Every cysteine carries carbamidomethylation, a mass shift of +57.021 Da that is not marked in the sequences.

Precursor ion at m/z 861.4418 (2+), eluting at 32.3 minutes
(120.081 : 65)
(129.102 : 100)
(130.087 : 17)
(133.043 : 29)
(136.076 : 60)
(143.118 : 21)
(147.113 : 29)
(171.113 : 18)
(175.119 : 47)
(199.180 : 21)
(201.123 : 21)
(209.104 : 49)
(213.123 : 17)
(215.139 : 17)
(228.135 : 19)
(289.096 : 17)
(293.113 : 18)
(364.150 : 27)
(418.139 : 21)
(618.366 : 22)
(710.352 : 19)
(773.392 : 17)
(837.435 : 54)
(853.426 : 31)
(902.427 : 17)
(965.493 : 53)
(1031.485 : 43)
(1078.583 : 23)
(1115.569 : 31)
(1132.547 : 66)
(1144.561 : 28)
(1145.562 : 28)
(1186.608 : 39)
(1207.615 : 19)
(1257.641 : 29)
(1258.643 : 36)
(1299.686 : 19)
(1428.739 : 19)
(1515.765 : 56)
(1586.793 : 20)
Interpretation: ILCQELGAPESYTLK
Posterior probability: 90%
Elemental formula: C76H124N18O25S | Monoisotopic mass: 1720.8706 Da | Mass error: -0.9 ppm | Explained intensity: 33% | Residues the ladder does not order: I1-Q4, G7-A8, P9-L14
Annotation: {"y1": 147.113, "y7": 837.435, "y9": 965.493, "y10": 1078.583, "y11": 1207.615, "y1-H2O": 129.102, "y1-NH3": 130.087, "a2": 199.180, "internal CQE": 418.139, "imm. C(cam)": 133.043, "imm. Y": 136.076}

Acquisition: Sample from Pocillopora acuta. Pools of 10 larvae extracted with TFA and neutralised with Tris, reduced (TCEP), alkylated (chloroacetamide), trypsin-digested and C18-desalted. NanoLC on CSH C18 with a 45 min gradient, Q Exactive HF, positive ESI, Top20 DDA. Conditions of this sample: material: whole larvae (pool of 10); time: stage 4 settler. The proteins had been digested by trypsin. Spectra were recorded on Q Exactive HF using HCD fragmentation.